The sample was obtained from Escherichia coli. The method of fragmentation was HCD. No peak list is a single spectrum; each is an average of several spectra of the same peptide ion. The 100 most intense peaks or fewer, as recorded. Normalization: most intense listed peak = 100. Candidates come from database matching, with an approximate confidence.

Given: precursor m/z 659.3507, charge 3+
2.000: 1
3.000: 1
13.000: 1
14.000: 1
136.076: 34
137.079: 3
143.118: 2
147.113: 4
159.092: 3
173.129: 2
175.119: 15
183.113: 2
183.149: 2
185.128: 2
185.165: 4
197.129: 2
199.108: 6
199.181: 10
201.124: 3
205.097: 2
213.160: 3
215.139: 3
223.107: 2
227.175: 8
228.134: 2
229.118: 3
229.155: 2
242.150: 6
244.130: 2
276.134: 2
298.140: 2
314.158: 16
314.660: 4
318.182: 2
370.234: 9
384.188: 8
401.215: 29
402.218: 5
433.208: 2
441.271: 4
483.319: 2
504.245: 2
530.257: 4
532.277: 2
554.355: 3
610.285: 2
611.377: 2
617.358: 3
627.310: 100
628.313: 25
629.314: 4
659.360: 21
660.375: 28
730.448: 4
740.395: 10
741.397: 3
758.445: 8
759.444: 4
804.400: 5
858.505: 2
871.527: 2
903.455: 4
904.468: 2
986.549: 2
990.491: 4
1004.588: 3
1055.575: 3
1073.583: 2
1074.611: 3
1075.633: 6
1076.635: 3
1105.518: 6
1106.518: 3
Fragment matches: 175.12 y1, 401.22 y3, 530.26 y4, 627.31 y5, 314.16 y5 2+, 740.40 y6, 903.46 y7, 990.49 y8, 1105.52 y9, 227.18 b2, 370.23 b3, 483.32 b4, 554.36 b5, 611.38 b6, 758.45 b7, 871.53 b8, 986.55 b9, 1073.58 b10, 384.19 y3-NH3, 610.29 y5-NH3, 1055.58 b10-H2O, 199.18 a2, 730.45 a7, 659.36 prec 3+, 185.13 internal LA, 201.12 internal LD-CO, 205.10 internal GF, 229.12 internal LD, 242.15 internal LAG, 276.13 internal AGF, 318.18 internal GFL, 433.21 internal GFLD, 441.27 internal LE[Methyl]LA, 136.08 immonium Y, 137.08 immonium Y isotope, 314.66 y5 2+ isotope, 402.22 y3 isotope, 628.31 y5 isotope, 629.31 y5 2nd isotope, 741.40 y6 isotope, 759.44 b7 isotope, 904.47 y7 isotope, 1106.52 y9 isotope
Candidates: {"ILE[Methyl]LAGFLDSYIPEPER": 0.99}
Monoisotopic mass: 1975.0302 Da
Order not shown by the fragments: P15-E16